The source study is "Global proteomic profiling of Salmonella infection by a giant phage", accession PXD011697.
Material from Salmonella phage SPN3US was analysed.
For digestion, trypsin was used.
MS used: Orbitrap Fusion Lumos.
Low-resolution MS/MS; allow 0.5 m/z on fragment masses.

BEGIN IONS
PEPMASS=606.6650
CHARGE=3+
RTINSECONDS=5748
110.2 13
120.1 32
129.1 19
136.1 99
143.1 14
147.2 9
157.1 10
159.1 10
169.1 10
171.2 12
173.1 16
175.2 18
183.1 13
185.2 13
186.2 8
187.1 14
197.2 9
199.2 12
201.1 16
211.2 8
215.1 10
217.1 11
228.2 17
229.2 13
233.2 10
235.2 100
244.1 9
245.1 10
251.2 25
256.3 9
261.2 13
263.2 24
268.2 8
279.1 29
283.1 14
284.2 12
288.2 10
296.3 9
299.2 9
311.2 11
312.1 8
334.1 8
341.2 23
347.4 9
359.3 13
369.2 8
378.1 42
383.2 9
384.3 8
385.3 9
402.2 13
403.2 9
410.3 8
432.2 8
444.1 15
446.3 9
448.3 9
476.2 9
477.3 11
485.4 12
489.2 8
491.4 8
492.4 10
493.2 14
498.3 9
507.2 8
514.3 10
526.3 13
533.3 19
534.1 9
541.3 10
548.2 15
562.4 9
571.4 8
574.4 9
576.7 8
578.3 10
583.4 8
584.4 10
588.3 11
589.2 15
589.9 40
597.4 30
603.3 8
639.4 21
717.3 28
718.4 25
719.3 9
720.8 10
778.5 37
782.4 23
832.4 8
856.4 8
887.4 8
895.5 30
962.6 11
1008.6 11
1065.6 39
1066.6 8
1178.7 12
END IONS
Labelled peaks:
m/z 175.2: y1+
m/z 526.3: y4+
m/z 597.4: y5+
m/z 782.4: y6+
m/z 895.5: y7+
m/z 448.3: y7++
m/z 1008.6: y8+
m/z 1065.6: y9+
m/z 533.3: y9++
m/z 1178.7: y10+
m/z 589.9: y10++
m/z 639.4: y11++
m/z 720.8: y12++
m/z 778.5: y13++
m/z 263.2: b2+
m/z 378.1: b3+
m/z 157.1: y1-H2O+
m/z 245.1: b2-H2O+
m/z 603.3: b10-NH3++
m/z 235.2: a2+
m/z 299.2: y5++ or y7+++
m/z 136.1: Imm-Y
m/z 1066.6: y9+ 13C
Rank 1: YVDYVLGILK(+57.02)AYSTR, 45%; YVDYVLGIIK(+57.02)AYSTR, 45%
Mass alone cannot separate the I and L versions.
Measured neutral mass: 1816.973 Da